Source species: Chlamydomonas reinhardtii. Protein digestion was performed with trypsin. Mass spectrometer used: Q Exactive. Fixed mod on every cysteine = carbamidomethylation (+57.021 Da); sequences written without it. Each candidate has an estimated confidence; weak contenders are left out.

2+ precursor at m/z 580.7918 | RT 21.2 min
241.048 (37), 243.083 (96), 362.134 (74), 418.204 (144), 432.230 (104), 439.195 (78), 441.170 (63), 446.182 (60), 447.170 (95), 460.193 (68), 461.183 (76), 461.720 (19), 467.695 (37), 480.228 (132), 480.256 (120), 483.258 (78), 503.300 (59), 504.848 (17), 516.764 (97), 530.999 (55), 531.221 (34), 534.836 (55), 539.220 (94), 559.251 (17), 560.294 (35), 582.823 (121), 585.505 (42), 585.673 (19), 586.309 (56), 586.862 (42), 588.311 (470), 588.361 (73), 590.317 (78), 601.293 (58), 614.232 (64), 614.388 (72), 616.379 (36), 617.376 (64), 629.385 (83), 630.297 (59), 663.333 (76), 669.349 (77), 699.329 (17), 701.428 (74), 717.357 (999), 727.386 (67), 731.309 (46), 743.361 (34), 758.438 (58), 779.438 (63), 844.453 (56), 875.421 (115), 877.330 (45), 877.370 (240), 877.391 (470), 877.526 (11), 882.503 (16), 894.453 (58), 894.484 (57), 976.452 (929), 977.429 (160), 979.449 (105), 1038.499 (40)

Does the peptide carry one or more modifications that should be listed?
The answer is no.

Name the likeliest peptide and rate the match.
#1 AIVCEGLGDAR 99%

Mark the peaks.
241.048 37 none
243.083 96 none
362.134 74 none
418.204 144 y4
432.230 104 none
439.195 78 y8(2+)
441.170 63 none
446.182 60 none
447.170 95 none
460.193 68 none
461.183 76 none
461.720 19 none
467.695 37 none
480.228 132 none
480.256 120 none
483.258 78 none
503.300 59 none
504.848 17 none
516.764 97 none
530.999 55 none
531.221 34 none
534.836 55 none
539.220 94 none
559.251 17 none
560.294 35 none
582.823 121 none
585.505 42 none
585.673 19 none
586.309 56 none
586.862 42 none
588.311 470 y6
588.361 73 none
590.317 78 none
601.293 58 none
614.232 64 none
614.388 72 none
616.379 36 none
617.376 64 none
629.385 83 none
630.297 59 b6
663.333 76 none
669.349 77 none
699.329 17 y7-H2O
701.428 74 none
717.357 999 y7
727.386 67 none
731.309 46 none
743.361 34 b7
758.438 58 none
779.438 63 none
844.453 56 none
875.421 115 none
877.330 45 none
877.370 240 none
877.391 470 y8
877.526 11 none
882.503 16 none
894.453 58 none
894.484 57 none
976.452 929 y9
977.429 160 none
979.449 105 none
1038.499 40 none